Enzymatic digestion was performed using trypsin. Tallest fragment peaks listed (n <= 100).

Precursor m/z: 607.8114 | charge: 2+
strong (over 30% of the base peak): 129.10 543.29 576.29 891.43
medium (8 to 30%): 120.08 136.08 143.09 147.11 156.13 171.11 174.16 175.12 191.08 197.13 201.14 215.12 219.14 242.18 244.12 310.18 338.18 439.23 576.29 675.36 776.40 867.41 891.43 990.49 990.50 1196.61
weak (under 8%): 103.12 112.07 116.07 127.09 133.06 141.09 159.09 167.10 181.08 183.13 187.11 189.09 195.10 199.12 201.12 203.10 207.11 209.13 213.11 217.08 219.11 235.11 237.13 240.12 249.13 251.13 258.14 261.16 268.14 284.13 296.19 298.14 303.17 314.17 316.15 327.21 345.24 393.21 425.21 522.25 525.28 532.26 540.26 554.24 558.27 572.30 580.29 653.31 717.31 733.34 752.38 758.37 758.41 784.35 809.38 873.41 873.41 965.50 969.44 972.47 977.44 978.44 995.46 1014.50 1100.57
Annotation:
543.29,y9-18^2+
576.29,y4
891.43,y7
776.40,b7
439.23,y3
175.12,y1
675.36,y5
136.08,imm(Y)
197.13,a2
338.18,y2
990.50,y8
298.14,int VDT-18
540.26,b5
522.25,b5-18
873.41,y7-18
758.41,y6-18
972.47,y8-18
316.15,int VDT
758.37,b7-18
296.19,a3
207.11,b2-18
558.27,y4-18
Best hit: [-17.0265]-QIVDTVHTYR
Estimated probability: 99%
PTMs: cyclisation to pyroglutamate on the N-terminus
Molecular formula: C54H83N15O17
Calculated monoisotopic mass: 1213.6091 Da
Precursor mass error: -0.7 ppm
Matched intensity: 38%
Cleavages seen: 7 of 9
Precursor neutral mass: 1213.608 Da